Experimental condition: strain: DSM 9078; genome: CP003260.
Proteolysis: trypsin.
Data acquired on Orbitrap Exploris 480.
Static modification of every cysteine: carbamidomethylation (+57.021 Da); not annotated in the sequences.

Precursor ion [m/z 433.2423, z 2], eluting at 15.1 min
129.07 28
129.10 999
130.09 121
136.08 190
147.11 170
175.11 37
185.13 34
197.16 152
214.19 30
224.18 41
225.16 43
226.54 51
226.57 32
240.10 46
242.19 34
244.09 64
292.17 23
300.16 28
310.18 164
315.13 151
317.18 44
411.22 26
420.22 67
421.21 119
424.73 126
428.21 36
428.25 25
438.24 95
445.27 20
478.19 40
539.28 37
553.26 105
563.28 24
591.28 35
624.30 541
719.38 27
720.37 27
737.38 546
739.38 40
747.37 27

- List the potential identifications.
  {"KLADQYK": "near certain"}

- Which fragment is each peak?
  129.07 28 unknown
129.10 999 y1-H2O+
130.09 121 y1-NH3+
136.08 190 imm. Y
147.11 170 y1+
175.11 37 unknown
185.13 34 LA internal
197.16 152 unknown
214.19 30 a2+
224.18 41 b2-H2O+
225.16 43 b2-NH3+
226.54 51 unknown
226.57 32 unknown
240.10 46 unknown
242.19 34 b2+
244.09 64 DQ internal
292.17 23 y2-H2O+
300.16 28 LAD internal
310.18 164 y2+
315.13 151 ADQ internal
317.18 44 unknown
411.22 26 b4-NH3+
420.22 67 y3-H2O+
421.21 119 y3-NH3+
424.73 126 precursor-NH3++
428.21 36 LADQ internal
428.25 25 b4+
438.24 95 y3+
445.27 20 unknown
478.19 40 ADQY internal
539.28 37 b5-NH3+
553.26 105 y4+
563.28 24 unknown
591.28 35 unknown
624.30 541 y5+
719.38 27 b6+
720.37 27 unknown
737.38 546 y6+
739.38 40 unknown
747.37 27 unknown

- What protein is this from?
  Maltose-binding periplasmic protein (Ferpe_0984, H9UC51), residues 38 to 44.